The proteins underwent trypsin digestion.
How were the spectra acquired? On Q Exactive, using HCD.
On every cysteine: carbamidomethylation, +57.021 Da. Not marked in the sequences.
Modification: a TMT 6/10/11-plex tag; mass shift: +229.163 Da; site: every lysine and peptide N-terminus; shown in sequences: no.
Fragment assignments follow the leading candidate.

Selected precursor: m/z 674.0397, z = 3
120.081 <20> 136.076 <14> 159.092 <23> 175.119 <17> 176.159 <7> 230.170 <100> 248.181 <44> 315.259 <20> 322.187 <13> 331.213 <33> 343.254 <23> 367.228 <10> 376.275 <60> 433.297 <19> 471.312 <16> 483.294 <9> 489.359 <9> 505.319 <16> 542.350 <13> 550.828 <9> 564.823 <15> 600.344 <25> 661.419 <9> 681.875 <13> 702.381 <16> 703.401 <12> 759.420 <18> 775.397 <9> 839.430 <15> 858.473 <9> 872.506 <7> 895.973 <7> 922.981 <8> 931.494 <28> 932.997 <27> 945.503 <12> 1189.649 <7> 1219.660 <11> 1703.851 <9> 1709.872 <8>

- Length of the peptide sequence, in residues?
  The peptide has 13 residues.

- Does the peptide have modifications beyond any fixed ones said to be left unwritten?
  Nope.

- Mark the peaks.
  376.28 -> y1 +K | 505.32 -> y2 +E | 661.42 -> y3 +R | 331.21 -> y3++ | 1219.66 -> y8 | 775.40 -> y11++ +ACV | 839.43 -> y12++ +Q | 343.25 -> b1 +L | 471.31 -> b2 +Q | 542.35 -> b3 +A | 702.38 -> b4 +C | 858.47 -> b6 +VG | 945.50 -> b7 +S | 759.42 -> y4-NH3 | 872.51 -> y5-NH3 | 315.26 -> a1 | 159.09 -> imm(W) | 230.17 -> whole tag

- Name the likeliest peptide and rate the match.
  1) LQACVGSWLDREK (confident, 99%)

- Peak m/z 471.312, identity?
  That's b2 at m/z 471.312, in other words the first 2 residues (LQ), charge 1+.